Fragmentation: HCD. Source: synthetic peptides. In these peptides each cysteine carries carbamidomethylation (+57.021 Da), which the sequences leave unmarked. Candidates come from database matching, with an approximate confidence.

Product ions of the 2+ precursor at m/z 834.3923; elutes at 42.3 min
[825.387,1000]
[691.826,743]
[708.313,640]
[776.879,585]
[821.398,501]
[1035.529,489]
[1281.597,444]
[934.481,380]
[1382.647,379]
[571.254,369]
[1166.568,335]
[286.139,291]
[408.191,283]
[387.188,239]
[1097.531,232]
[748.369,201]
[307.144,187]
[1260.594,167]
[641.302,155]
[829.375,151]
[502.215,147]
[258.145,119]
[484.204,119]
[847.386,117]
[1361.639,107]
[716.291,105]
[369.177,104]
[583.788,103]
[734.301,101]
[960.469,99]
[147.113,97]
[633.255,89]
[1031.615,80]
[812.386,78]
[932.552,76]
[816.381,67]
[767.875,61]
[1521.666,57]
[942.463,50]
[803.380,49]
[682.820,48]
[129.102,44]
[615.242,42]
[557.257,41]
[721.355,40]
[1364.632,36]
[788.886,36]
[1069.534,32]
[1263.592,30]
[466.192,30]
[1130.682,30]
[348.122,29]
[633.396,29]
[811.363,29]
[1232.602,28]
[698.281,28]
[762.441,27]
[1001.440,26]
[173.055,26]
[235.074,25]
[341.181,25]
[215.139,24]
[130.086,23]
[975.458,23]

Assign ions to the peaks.
y1-H2O (129.102), y1-NH3 (130.086), y1 (147.113), b2 (173.055), int(LT) (215.139), a3 (258.145), b3 (286.139), y2 (307.144), int(TDM) (348.122), b4-H2O (369.177), b4 (387.188), y3 (408.191), b5-H2O (484.204), b5 (502.215), y4 (571.254), y9 2+ (583.788), b6-H2O (615.242), b6 (633.255), y10 2+ (641.302), y11-H2O 2+ (682.820), y11 2+ (691.826), y5 (708.313), b7-H2O (716.291), b7 (734.301), y12 2+ (748.369), y13-H2O 2+ (767.875), y13 2+ (776.879), y6-H2O (803.380), y6 (821.398), parent-H2O 2+ (825.387), b8-H2O (829.375), b8 (847.386), y7 (934.481), b9-H2O (942.463), b9 (960.469), y8 (1035.529), a10 (1069.534), b10 (1097.531), y9 (1166.568), a11 (1232.602), b11 (1260.594), y10-H2O (1263.592), y10 (1281.597), b12 (1361.639), y11-H2O (1364.632), y11 (1382.647), b13 (1521.666)

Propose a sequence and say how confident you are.
DGLTDMTLLHYTCK
Confidence: firm, 99%

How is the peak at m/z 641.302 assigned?
m/z 641.302 is y10 2+: the last 10 residues (DMTLLHYTCK), charge 2+.

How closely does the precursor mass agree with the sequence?
m/z calculated: 834.3920. Resulting error: +0.3 ppm.

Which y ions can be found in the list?
y1, y2, y3, y4, y5, y6, y7, y8, y9, y10, y11, y12 and y13.

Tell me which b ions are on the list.
b2, b3, b4, b5, b6, b7, b8, b9, b10, b11, b12 and b13.